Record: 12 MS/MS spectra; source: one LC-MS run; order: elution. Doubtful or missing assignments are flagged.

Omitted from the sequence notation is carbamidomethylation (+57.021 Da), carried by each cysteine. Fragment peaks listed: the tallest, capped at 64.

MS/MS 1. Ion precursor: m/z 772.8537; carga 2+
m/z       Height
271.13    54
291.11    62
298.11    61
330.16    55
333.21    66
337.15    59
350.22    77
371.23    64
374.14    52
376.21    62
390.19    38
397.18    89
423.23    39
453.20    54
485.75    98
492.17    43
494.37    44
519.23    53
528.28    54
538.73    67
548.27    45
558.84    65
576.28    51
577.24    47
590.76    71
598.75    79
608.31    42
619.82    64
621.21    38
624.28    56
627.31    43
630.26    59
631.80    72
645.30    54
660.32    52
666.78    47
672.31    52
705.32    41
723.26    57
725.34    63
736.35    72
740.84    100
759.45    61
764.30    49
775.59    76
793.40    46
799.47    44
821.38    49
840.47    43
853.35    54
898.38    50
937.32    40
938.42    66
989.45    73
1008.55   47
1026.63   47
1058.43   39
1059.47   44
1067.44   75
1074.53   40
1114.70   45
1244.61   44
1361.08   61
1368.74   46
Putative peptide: VLHHCSSSM(ox)DVTR 90%
Mods: oxidation on M9 | Error: +3.7 ppm | Explained intensity: 11% | Bonds covered: 5 of 12 | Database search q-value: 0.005
Matched peaks:
- 898.38: y8
- 1058.43: y9
- 666.78: y11²⁺
- 350.22: b3
- 821.38: b7
- 397.18: y7-H2O²⁺
- 519.23: b9-H2O²⁺

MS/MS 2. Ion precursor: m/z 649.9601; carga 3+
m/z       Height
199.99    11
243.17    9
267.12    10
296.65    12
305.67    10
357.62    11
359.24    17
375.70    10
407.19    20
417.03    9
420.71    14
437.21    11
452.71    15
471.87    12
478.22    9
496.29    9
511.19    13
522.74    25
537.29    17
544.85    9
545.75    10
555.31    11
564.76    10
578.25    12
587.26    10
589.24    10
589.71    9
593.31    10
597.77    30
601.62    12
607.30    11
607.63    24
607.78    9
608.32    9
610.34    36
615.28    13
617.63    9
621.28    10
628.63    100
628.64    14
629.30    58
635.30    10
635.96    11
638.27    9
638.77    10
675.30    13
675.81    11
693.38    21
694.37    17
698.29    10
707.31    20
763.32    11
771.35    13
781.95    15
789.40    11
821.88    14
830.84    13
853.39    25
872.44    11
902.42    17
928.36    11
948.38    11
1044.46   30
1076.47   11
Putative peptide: SGVYKHEAGDM(ox)M(ox)GGHAIR 99%
Mods: oxidation on M11 and oxidation on M12 | Error: -7.3 ppm | Explained intensity: 44% | Bonds covered: 11 of 17 | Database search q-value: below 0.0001
Matched peaks:
- 359.24: y3
- 496.29: y4
- 610.34: y6
- 305.67: y6²⁺
- 452.71: y8²⁺
- 1076.47: y10
- 638.77: y12²⁺
- 707.31: y13²⁺
- 771.35: y14²⁺
- 902.42: y16²⁺
- 407.19: b4
- 872.44: b8
- 1044.46: b10
- 522.74: b10²⁺
- 698.29: b13²⁺
- 830.84: b16²⁺
- 593.31: y6-NH3
- 693.38: y7-CH4SO
- 420.71: y8-CH4SO²⁺
- 675.30: y13-CH4SO²⁺
- 587.26: b11-H2O²⁺
- 628.63: prec-CH4SO³⁺

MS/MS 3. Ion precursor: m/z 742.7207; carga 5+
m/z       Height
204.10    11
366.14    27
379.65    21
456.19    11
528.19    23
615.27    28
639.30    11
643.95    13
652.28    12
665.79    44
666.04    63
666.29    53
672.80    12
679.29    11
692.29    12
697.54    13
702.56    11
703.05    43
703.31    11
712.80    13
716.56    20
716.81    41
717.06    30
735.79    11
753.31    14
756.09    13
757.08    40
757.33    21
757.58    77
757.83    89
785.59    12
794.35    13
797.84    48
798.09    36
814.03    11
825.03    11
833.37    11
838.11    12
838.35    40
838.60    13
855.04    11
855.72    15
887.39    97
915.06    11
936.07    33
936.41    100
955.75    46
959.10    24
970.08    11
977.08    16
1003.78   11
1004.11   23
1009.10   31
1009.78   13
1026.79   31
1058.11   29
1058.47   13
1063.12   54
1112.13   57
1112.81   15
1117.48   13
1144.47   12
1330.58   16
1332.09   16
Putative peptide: unknown

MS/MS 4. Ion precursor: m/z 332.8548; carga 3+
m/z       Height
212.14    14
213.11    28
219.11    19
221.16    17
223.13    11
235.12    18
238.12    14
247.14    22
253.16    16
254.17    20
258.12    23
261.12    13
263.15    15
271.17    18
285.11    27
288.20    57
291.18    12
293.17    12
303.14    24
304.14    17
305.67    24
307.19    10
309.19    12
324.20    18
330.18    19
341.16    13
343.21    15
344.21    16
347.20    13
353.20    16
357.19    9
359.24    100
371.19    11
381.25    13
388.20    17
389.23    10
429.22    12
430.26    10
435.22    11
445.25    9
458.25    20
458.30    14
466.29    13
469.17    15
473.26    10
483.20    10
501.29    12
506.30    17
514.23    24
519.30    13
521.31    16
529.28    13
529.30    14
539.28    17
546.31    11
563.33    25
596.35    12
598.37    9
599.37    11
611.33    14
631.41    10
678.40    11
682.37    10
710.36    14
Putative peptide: no reliable match

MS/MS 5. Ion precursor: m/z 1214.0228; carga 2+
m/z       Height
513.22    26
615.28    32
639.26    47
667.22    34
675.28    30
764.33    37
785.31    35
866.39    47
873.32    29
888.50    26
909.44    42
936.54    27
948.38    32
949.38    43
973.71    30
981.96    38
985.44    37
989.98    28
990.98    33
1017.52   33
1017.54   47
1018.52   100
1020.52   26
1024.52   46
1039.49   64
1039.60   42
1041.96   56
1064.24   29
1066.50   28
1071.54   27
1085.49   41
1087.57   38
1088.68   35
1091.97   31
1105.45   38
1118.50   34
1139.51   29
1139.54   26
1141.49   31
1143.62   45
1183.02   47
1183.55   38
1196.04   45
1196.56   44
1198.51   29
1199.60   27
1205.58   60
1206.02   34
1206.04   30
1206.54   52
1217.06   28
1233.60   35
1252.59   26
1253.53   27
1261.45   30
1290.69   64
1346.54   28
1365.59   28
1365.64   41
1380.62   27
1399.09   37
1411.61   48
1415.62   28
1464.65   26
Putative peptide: no confident match

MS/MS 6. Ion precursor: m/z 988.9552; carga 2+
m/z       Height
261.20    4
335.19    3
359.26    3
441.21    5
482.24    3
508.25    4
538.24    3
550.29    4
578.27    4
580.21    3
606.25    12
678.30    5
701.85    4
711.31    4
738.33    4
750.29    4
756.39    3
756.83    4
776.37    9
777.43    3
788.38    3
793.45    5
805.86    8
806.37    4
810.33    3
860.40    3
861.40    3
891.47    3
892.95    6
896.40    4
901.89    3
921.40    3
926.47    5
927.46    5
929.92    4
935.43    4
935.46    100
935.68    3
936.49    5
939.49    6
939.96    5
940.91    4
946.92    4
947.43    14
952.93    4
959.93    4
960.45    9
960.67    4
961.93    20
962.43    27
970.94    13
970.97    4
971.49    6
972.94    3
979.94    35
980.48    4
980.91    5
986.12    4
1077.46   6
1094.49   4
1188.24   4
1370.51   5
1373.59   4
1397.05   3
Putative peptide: no confident match

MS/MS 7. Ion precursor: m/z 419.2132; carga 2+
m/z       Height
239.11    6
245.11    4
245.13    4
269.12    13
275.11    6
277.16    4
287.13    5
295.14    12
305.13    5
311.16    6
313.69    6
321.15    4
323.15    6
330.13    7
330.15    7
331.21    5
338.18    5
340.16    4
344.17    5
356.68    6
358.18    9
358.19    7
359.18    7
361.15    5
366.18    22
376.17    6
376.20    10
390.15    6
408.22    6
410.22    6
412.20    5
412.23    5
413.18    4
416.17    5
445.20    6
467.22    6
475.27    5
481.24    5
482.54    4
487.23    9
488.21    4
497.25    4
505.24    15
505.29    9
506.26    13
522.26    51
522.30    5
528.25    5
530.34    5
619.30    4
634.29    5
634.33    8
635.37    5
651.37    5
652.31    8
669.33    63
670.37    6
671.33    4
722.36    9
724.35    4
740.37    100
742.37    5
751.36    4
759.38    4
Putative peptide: unidentified

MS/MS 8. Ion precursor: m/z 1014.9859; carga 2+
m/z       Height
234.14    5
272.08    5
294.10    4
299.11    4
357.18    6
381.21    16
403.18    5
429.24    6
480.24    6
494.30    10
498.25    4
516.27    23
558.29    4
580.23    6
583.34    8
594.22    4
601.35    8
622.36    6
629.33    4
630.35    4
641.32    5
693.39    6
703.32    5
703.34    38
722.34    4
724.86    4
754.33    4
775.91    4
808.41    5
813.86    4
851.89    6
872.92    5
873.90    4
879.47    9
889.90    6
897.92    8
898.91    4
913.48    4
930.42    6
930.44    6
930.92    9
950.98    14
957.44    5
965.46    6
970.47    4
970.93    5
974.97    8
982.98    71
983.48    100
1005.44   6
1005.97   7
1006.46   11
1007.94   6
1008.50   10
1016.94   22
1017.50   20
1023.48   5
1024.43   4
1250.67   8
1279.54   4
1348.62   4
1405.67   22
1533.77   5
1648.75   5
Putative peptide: VANM(ox)M(ox)AEGGKEWAQIFSK 99%
Mods: oxidation on M4 and oxidation on M5 | Error: +6.3 ppm | Explained intensity: 44% | Bonds covered: 9 of 17 | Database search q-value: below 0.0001
Matched peaks:
- 381.21: y3
- 494.30: y4
- 622.36: y5
- 693.39: y6
- 879.47: y7
- 1008.50: y8
- 1250.67: y11
- 872.92: y15²⁺
- 965.46: y17²⁺
- 1648.75: b15
- 1533.77: y14-CH4SO
- 889.90: b16-NH3²⁺
- 982.98: prec-CH4SO²⁺
- 1005.97: prec-H2O²⁺
- 1006.46: prec-NH3²⁺
- 983.48: prec-CH4SO²⁺ 13C

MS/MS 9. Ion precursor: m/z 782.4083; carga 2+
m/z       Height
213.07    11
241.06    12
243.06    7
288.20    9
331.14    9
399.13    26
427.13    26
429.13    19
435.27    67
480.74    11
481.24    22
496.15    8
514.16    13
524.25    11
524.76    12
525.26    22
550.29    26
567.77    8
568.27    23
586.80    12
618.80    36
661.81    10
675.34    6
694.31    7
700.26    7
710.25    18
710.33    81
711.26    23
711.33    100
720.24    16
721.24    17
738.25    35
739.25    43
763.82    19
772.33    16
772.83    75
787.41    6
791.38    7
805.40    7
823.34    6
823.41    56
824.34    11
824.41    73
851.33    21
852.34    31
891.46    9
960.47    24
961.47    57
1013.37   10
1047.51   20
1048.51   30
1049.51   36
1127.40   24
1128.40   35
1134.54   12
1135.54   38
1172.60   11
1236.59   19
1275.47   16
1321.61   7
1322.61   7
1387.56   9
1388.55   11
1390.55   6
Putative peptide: TLLPM(ox)TGVM(ox)VGDIGK 40%
Matched peaks:
- 891.46: y9
- 1236.59: y12
- 618.80: y12²⁺
- 675.34: y13²⁺
- 1172.60: y12-CH4SO
- 586.80: y12-CH4SO²⁺

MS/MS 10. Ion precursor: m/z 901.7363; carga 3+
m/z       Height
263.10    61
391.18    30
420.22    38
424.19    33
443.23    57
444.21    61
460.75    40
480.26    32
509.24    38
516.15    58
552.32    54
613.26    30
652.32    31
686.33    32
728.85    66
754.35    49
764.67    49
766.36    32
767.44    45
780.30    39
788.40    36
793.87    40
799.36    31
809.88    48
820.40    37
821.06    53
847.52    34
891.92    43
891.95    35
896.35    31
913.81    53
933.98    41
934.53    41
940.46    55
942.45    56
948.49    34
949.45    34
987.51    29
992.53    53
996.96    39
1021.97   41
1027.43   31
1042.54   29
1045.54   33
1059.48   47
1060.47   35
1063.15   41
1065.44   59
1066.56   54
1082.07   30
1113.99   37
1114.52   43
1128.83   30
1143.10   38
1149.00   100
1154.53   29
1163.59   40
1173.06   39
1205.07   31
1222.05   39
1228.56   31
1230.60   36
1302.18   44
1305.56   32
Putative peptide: unidentified

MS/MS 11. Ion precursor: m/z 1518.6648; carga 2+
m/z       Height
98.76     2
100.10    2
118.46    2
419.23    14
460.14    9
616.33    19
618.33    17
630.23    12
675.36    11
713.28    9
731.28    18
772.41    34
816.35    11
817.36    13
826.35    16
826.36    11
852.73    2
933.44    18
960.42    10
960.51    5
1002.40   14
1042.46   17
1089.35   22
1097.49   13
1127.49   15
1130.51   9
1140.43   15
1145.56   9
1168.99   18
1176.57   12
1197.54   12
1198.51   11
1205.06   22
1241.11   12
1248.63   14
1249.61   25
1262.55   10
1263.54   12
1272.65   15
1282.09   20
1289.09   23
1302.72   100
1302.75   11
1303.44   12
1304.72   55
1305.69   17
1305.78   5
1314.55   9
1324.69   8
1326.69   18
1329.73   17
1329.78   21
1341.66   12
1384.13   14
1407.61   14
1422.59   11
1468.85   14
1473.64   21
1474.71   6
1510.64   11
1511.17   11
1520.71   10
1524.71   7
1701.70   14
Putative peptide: (pyro)-QCMGAVTLNPAADSFDISCNEPGAQPFR 90%
Mods: cyclisation to pyroglutamate on the N-terminus | Error: -2.0 ppm | Explained intensity: 21% | Bonds covered: 9 of 27 | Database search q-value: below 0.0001
Matched peaks:
- 419.23: y3
- 618.33: y5
- 675.36: y6
- 772.41: y7
- 1262.55: y11
- 1289.09: y24²⁺
- 460.14: b4
- 630.23: b6
- 731.28: b7
- 1197.54: b12
- 1473.64: y13-NH3
- 713.28: b7-H2O
- 826.36: b8-H2O

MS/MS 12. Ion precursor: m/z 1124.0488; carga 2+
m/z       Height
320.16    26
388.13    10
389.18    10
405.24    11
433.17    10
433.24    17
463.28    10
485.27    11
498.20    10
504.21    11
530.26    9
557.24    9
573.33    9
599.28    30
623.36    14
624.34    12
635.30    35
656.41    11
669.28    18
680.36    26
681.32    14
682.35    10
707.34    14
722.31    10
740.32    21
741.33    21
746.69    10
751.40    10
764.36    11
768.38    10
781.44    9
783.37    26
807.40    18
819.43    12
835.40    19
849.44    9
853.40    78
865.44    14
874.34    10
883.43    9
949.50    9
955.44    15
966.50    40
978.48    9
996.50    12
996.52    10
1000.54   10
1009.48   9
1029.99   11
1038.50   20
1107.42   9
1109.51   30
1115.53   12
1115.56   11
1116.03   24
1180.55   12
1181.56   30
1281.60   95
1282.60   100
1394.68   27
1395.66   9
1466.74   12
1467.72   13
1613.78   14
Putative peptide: unidentified

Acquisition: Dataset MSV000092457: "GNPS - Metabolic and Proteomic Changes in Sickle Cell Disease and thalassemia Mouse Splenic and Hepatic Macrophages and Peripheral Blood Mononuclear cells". Biological source: Mus musculus. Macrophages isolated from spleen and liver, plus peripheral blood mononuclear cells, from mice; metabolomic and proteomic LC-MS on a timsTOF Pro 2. Conditions of this sample: material: spleen macrophages; health: beta-thalassemia; genotype: Hbbth3/+ (heterozygous beta1/beta2 globin deletion). Proteolysis: trypsin. MS instrument: timsTOF Pro 2.